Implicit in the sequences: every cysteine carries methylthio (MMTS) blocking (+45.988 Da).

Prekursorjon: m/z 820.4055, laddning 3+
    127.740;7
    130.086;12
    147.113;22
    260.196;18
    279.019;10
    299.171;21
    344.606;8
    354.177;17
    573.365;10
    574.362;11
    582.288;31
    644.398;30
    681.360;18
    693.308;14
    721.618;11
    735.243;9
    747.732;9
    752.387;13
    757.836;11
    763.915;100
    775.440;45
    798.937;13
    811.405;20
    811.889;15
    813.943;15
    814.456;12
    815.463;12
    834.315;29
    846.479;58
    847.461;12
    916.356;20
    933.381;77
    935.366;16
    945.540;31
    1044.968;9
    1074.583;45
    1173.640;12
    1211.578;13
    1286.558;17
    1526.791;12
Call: NAIDDGCVVPGAGAVEVAMAEALIK [0.99]
PTMs: only the fixed ones; Formula: C104H175N27O35S3; Monoisotopic mass: 2458.1906 Da; Share of listed intensity explained: 66%; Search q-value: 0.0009; From protein: T-complex protein 1 subunit zeta (CCT6A, P40227); Location: 400-424; Taxon: Homo sapiens; Order not shown by the fragments: N1-I3, D4-C7, P10-A14, E21-L23
Fragment assignments: y1 (147.113); y2 (260.196); y5 (573.365); y6 (644.398); y7 (775.440); y8 (846.479); y9 (945.540); y10 (1074.583); y11 (1173.640); y16²⁺ (763.915); b3 (299.171); b7 (735.243); b8 (834.315); b9 (933.381); b14 (1286.558); y1-NH3 (130.086); b9-NH3 (916.356); int(PGAGA) (354.177)

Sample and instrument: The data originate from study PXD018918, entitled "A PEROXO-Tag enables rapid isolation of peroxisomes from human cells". The biological source of the sample is Homo sapiens. Sample conditions: strain: HEK293T; material: whole-cell lysate; extract: none (whole-cell digest); pool: Control-PEROXO and HA-PEROXO cells combined, high pH fractionated. Protease used: trypsin. Tandem mass spectra were obtained on Q Exactive HF-X.